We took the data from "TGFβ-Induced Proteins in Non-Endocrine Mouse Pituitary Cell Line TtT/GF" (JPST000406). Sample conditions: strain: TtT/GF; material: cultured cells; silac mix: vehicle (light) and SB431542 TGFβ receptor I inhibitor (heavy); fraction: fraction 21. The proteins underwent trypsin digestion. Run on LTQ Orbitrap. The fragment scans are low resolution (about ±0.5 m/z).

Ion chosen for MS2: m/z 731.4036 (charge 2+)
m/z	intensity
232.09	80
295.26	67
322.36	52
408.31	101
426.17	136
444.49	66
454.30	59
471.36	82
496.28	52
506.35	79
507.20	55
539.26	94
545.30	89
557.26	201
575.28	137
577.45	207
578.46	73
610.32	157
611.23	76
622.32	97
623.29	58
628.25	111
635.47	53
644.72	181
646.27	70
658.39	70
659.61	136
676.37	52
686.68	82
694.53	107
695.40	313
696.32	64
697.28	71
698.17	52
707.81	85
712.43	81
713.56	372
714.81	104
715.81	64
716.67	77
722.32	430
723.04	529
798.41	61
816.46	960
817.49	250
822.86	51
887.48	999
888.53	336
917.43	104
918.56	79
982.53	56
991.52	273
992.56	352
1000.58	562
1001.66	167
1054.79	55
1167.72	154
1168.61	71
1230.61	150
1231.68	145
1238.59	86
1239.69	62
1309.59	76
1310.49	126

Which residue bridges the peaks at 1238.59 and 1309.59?
Gap of 71.00 observed, consistent with residue mass 71.04 for alanine (A).

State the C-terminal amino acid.
Lysine, written K.

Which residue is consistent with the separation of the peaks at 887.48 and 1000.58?
A gap of 113.10 fits leucine or isoleucine (L/I), residue mass 113.08.

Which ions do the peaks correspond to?
295.26 [y3 +AAK[+6.0201]], 408.31 [y4 +I], 545.30 [y5 +H], 816.46 [y8 +SPS], 887.48 [y9 +A], 444.49 [y9^2], 1000.58 [y10 +L], 575.28 [b6], 646.27 [b7 +A], 917.43 [b10 +SPS], 1167.72 [b12 +HI], 1238.59 [b13 +A], 1309.59 [b14 +A], 712.43 [y7-NH3], 798.41 [y8-H2O], 982.53 [y10-H2O], 635.47 [y13-H2O^2], 557.26 [b6-H2O], 628.25 [b7-H2O], 722.32 [precursor-H2O^2], 817.49 [y8 isotope], 888.53 [y9 isotope], 918.56 [b10 isotope], 1001.66 [y10 isotope], 1168.61 [b12 isotope], 1239.69 [b13 isotope]

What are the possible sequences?
SSSSLLASPSHIAAK[+6.0201]
Est. probability: 99%

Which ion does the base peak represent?
m/z 887.48 is identified as y9, representing the last 9 residues (ASPSHIAAK), charge 1+.

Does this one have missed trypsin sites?
None present.